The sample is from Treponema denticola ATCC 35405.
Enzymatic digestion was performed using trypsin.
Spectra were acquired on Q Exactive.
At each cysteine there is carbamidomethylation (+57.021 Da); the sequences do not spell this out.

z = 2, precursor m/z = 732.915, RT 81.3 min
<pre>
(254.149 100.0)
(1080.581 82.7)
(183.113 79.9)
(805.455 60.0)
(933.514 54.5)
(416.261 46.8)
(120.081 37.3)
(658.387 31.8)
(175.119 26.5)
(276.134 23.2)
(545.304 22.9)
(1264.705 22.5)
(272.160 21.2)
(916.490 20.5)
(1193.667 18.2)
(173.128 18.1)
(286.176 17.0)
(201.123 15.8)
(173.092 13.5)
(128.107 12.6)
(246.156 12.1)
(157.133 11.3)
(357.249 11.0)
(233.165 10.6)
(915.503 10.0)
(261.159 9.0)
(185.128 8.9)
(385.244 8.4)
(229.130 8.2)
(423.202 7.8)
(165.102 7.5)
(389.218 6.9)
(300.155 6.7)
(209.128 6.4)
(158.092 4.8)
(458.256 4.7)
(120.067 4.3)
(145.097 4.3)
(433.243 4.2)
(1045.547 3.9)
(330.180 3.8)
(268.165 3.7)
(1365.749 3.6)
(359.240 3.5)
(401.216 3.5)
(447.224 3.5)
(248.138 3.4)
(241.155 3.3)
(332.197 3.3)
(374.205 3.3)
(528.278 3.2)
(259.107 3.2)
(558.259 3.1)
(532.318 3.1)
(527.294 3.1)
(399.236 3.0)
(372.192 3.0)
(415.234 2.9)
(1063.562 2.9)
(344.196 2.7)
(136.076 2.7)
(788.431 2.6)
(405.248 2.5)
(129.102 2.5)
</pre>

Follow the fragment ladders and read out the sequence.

The neutral mass is 1463.815 Da for the 2+ precursor at m/z 732.915.

y series from the C-terminal end, starting value H2O + H+ (19.018):
y1 175.119: +156.101 = R
y2 246.156: +71.037 = A
y3 359.240: +113.084 = L/I
y4 416.261: +57.021 = G
y5 545.304: +129.043 = E
y6 658.387: +113.083 = L/I
y7 805.455: +147.068 = F
y8 933.514: +128.059 = Q
y9 1080.581: +147.067 = F
y10 1193.667: +113.086 = L/I
y11 1264.705: +71.038 = A
y12 1365.749: +101.044 = T
Mass difference, last y ion to MH+: 99.07 = V

b ladder, starting at 1.007 for a proton, read from the N-terminus:
b2 201.123: +200.116 = a gap that fits L/I + S, or T + V (order open)
b3 272.160: +71.037 = A
b4 385.244: +113.084 = L/I

For the matched peptide, VTALFQFLEGIAR, the calculated mass is 1463.814 Da. Caveat: nothing in these steps tells L from I.

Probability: 0.99
Ion assignments:
| m/z | ion |
|---|---|
| 175.119 | y1 |
| 246.156 | y2 |
| 359.240 | y3 |
| 416.261 | y4 |
| 545.304 | y5 |
| 658.387 | y6 |
| 805.455 | y7 |
| 933.514 | y8 |
| 1080.581 | y9 |
| 1193.667 | y10 |
| 1264.705 | y11 |
| 1365.749 | y12 |
| 201.123 | b2 |
| 272.160 | b3 |
| 385.244 | b4 |
| 158.092 | y1-NH3 |
| 229.130 | y2-NH3 |
| 399.236 | y4-NH3 |
| 527.294 | y5-H2O |
| 528.278 | y5-NH3 |
| 788.431 | y7-NH3 |
| 915.503 | y8-H2O |
| 916.490 | y8-NH3 |
| 458.256 | y8-H2O^2 |
| 1063.562 | y9-NH3 |
| 183.113 | b2-H2O |
| 254.149 | b3-H2O |
| 173.128 | a2 |
| 357.249 | a4 |
| 145.097 | int. TA-CO |
| 157.133 | int. AL-CO |
| 173.092 | int. TA |
| 185.128 | int. AL |
| 233.165 | int. LF-CO |
| 248.138 | int. FQ-CO |
| 261.159 | int. LF |
| 268.165 | int. TAL-H2O |
| 276.134 | int. FQ |
| 286.176 | int. TAL |
| 300.155 | int. LEG |
| 332.197 | int. ALF |
| 389.218 | int. LFQ |
| 423.202 | int. FQF |
| 433.243 | int. TALF |
| 447.224 | int. FLEG |
| 120.081 | imm F |